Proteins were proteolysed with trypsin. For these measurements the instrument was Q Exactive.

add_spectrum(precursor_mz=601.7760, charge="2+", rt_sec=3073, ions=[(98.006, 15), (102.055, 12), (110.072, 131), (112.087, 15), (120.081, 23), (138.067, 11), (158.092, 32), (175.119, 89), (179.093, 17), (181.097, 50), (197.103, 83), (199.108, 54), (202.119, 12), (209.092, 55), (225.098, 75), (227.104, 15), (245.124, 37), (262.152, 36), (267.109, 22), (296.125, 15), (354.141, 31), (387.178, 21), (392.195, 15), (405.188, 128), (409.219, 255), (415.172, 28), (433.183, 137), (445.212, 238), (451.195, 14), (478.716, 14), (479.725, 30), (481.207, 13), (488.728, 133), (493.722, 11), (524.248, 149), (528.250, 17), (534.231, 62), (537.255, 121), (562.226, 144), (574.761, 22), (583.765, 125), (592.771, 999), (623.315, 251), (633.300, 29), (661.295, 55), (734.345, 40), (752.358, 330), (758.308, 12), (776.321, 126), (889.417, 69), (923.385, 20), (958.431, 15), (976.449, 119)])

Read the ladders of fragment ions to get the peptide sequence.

Given a precursor m/z of 601.7760 and a charge of 2+, the neutral mass equals 1201.537 Da.

y ladder from the C-terminus, baseline water + proton = 19.018:
y1 175.119: +156.101 = R
y2 262.152: +87.033 = S
y3 409.219: +147.067 = F
y4 524.248: +115.029 = D
y5 623.315: +99.067 = V
y6 752.358: +129.043 = E
y7 889.417: +137.059 = H
y8 976.449: +87.032 = S
From the last y ion to the whole peptide (MH+): 226.10 = possibly E + P (order not shown)

b series (read from the N-terminus; start 1.007, a proton):
b2 227.104: +226.097 = possibly E + P (order not shown)
b4 451.195: +224.091 = possibly H + S (order not shown)

Putting the steps together: <gap 226.097>SHEVDFSR. This is not a full sequence.

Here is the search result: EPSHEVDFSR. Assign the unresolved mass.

- EP: calculated 226.095, observed 226.097
Calculated mass 1201.536 Da; observed 1201.537 Da.

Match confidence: 99%
Peak labels: 592.771 precursor-H2O²⁺, 752.358 y6, 409.219 y3, 623.315 y5, 445.212 y7²⁺, 524.248 y4, 562.226 b5-H2O, 433.183 b4-H2O, 488.728 y8²⁺, 110.072 Imm-H, 776.321 b7-H2O, 537.255 y9²⁺, 976.449 y8, 175.119 y1, 197.103 int(SH-CO), 225.098 int(SH), 889.417 y7, 209.092 b2-H2O, 661.295 b6-H2O, 199.108 a2, 734.345 y6-H2O, 245.124 y2-NH3, 262.152 y2, 158.092 y1-NH3, 354.141 int(SHE), 479.725 y8-H2O²⁺, 120.081 Imm-F, 267.109 int(HE), 923.385 b8-H2O, 528.250 y9-H2O²⁺, 112.087 Imm-R-NH3, 296.125 b3-H2O, 227.104 b2, 958.431 y8-H2O, 392.195 y3-NH3, 451.195 b4, 481.207 int(HEVD), 102.055 a1